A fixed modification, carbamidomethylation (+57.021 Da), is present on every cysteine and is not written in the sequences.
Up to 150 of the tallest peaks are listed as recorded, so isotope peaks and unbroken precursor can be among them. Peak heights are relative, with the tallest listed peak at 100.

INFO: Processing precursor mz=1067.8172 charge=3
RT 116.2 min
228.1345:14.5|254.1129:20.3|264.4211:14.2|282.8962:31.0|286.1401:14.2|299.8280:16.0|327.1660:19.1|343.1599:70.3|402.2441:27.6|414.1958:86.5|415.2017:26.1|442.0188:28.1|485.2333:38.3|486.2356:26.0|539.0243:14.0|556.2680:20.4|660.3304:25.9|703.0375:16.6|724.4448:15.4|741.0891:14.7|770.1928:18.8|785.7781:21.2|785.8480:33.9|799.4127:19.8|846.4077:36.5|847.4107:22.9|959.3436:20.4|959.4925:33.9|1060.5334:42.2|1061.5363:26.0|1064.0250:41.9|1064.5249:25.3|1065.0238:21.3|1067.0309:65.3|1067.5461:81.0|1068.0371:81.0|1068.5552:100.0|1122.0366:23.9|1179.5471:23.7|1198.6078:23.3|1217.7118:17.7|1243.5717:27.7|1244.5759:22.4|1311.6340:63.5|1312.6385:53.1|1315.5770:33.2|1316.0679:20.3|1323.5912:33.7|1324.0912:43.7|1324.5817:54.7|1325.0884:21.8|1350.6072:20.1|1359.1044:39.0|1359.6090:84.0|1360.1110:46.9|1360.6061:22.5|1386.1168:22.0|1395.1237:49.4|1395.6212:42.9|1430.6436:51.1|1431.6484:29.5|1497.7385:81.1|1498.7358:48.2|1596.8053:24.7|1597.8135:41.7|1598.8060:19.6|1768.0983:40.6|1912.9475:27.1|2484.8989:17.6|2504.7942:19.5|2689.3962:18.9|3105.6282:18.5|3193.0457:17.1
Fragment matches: y3 at 402.24; y5 at 660.33; y6 at 846.41; y7 at 959.49; y8 at 1060.53; y10 at 1311.63; y12 at 1497.74; y13 at 1596.81; y18²⁺ at 1064.03; y21²⁺ at 1243.57; y22²⁺ at 1323.59; y23²⁺ at 1359.10; b3 at 343.16; b4 at 414.20; b5 at 485.23; b6 at 556.27; y24-NH3²⁺ at 1386.12; int VQ at 228.13; b4 iso1 at 415.20; b5 iso1 at 486.24; y6 iso1 at 847.41; y8 iso1 at 1061.54; y18²⁺ iso1 at 1064.52; y18²⁺ iso2 at 1065.02; y10 iso1 at 1312.64; y22²⁺ iso1 at 1324.09; y22²⁺ iso2 at 1324.58; y22²⁺ iso3 at 1325.09; y23²⁺ iso1 at 1359.61; y23²⁺ iso2 at 1360.11; y23²⁺ iso3 at 1360.61; y12 iso1 at 1498.74; y13 iso1 at 1597.81; y13 iso2 at 1598.81
Potential peptides:
1. DVQAAACEDDSQSDIVSVNHTLWEENIR 99%
Mods: only the fixed ones | Elemental formula: C132H205N39O52S | Monoisotopic mass: 3200.4316 Da | Explained intensity: 53% | Cleavages seen: 14 of 27 | Organism: Sparus aurata | Stretches of unproven order: D1-Q3, E8-D10, S11-I15, S17-V18, N19-H20, N26-R28

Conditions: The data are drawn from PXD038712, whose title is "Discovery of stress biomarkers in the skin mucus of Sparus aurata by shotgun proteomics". Sampled organism(s): Sparus aurata. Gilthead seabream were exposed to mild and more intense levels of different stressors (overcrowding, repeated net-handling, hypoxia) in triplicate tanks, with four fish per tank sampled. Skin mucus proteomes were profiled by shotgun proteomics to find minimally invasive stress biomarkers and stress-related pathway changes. Experimental condition: material: skin mucus; treatment: hypoxia. The digesting enzyme was trypsin. What were the spectra measured on? Q Exactive.